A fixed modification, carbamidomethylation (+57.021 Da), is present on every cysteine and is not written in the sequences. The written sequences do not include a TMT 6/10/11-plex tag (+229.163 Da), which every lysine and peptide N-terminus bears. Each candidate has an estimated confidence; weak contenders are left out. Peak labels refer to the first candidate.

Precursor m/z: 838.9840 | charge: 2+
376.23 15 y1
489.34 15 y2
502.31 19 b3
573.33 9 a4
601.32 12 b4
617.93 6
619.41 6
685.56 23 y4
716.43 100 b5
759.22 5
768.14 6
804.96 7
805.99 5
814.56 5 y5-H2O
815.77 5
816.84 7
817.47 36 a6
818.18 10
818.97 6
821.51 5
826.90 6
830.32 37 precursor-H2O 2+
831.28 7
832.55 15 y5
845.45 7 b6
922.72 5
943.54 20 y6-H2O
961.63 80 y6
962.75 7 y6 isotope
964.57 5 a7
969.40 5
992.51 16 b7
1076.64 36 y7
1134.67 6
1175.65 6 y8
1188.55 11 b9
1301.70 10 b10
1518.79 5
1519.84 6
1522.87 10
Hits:
#1 SANVN[Deamidated]EFPVLK	confident
PTMs: deamidation on N5; Calculated mass: 1675.9551 Da; Explained intensity: 80%; Bonds covered: 7 of 10; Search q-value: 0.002

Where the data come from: The sample was prepared from Homo sapiens. The sample: fraction: 2. Proteolysis was carried out with trypsin. Acquisition details: instrument Orbitrap Fusion Lumos, fragmentation CID. The fragment scans are low resolution (about ±0.5 m/z).